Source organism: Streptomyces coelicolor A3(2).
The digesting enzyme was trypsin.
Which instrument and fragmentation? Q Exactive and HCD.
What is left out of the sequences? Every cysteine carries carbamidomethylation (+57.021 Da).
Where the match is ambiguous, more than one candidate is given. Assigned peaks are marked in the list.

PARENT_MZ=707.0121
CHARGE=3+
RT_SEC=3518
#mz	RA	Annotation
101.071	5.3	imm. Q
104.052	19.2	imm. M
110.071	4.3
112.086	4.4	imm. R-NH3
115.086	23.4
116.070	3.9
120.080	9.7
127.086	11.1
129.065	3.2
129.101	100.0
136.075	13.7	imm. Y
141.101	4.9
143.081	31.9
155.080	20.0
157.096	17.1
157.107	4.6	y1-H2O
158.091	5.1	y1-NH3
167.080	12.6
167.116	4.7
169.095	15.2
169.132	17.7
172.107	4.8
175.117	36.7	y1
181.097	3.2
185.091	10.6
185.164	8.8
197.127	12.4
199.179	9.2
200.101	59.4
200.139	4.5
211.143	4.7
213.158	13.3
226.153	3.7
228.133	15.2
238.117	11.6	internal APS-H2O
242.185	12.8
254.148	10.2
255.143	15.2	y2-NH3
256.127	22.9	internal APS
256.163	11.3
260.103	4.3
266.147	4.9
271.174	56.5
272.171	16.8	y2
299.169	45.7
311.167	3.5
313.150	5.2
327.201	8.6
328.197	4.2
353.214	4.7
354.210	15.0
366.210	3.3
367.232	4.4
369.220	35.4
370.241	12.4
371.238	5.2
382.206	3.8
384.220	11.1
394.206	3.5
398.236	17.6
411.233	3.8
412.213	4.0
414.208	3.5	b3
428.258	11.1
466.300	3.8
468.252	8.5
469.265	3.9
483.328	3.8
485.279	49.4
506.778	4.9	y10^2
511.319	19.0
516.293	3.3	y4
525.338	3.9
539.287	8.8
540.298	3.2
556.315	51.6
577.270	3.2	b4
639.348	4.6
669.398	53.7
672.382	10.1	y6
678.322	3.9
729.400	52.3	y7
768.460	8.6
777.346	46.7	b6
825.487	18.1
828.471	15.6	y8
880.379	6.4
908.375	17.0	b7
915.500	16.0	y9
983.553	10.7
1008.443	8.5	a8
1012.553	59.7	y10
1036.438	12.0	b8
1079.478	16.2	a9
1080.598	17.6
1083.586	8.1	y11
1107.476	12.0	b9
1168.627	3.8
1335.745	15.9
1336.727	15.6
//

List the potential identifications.
1) RQEYEAMQAPSVGGVMLPR | 99%